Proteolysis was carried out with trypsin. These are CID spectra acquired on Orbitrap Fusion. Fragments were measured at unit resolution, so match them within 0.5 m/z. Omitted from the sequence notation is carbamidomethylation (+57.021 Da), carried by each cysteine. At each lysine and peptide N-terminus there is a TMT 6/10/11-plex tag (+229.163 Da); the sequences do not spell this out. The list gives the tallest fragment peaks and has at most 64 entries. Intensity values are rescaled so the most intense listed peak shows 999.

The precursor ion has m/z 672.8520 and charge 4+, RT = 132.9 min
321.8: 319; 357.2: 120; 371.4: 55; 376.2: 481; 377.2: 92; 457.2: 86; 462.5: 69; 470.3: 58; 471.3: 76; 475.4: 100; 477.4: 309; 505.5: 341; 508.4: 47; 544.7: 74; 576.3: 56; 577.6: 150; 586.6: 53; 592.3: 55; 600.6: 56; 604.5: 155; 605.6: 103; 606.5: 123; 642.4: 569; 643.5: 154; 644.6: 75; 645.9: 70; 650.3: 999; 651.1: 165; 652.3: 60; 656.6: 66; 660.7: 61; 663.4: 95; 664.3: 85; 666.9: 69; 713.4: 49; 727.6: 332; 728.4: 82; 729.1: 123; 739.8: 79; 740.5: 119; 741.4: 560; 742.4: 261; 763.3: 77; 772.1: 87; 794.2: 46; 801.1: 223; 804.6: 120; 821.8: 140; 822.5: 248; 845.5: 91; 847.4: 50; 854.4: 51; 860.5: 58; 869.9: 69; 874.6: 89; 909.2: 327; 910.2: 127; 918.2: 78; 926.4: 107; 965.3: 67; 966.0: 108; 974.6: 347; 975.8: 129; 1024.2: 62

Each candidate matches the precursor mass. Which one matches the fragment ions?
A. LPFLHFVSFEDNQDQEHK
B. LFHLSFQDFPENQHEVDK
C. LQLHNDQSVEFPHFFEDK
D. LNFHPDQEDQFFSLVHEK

LNFHPDQEDQFFSLVHEK, candidate D. Matched b and y ion counts: 7 for A, 6 for B, 9 for C and 26 for D.

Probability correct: 99%
Peak annotations:
321.8	y3++
376.2	y1
377.2	y1 isotope
457.2	b2
471.3	y6++
477.4	b6++
505.5	y2
576.3	a3
604.5	b3
642.4	y3
643.5	y3 isotope
650.3	y14+++
663.4	b9++
727.6	b10++
729.1	b16+++
739.8	y10++
741.4	y4 or b4
801.1	b11++
804.6	y11++
854.4	y5
874.6	b12++
926.4	y13++
974.6	y14++ or b14++
1024.2	b15++